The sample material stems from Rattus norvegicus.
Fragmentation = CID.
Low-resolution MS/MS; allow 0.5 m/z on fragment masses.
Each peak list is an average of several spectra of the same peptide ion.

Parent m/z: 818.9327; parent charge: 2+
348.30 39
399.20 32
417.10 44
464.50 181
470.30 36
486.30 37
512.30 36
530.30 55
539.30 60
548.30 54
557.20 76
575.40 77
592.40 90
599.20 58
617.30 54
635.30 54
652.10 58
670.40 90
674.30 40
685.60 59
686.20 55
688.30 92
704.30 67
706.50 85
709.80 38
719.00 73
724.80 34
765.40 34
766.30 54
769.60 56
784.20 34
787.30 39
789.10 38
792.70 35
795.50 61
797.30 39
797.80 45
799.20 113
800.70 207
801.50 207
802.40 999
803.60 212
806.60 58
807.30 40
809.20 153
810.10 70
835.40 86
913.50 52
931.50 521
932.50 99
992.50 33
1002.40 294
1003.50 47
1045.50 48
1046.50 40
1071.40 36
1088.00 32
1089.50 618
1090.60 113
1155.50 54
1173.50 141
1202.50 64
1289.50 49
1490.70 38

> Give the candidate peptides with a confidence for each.
#1 LSFSLSAEPIQGPYK (confidence 0.99)

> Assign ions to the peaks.
b3 at 348.30, b4-H2O at 417.10, y4 at 464.50, b5-H2O at 530.30, b5 at 548.30, y5-NH3 at 575.40, y5 at 592.40, b6-H2O at 617.30, b6 at 635.30, b7-H2O or y6-NH3 at 688.30, b7 at 706.50, y13 2+ at 719.00, y7 at 802.40, y7 isotope at 803.60, b8 at 835.40, y8-H2O at 913.50, y8 at 931.50, y9 at 1002.40, y9 isotope at 1003.50, b10 at 1045.50, b10 isotope at 1046.50, y10-H2O at 1071.40, y10 at 1089.50, y10 isotope at 1090.60, b11-H2O at 1155.50, b11 at 1173.50, b14 at 1490.70

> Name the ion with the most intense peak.
mz=802.40; ion=y7; description=the last 7 residues (PIQGPYK), charge 1+

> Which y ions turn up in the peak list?
y4, y5, y7, y8, y9, y10 and y13.

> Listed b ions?
b3, b5, b6, b7, b8, b10, b11 and b14.

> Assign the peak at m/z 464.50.
The m/z 464.50 peak is y4, meaning the last 4 residues (GPYK), charge 1+.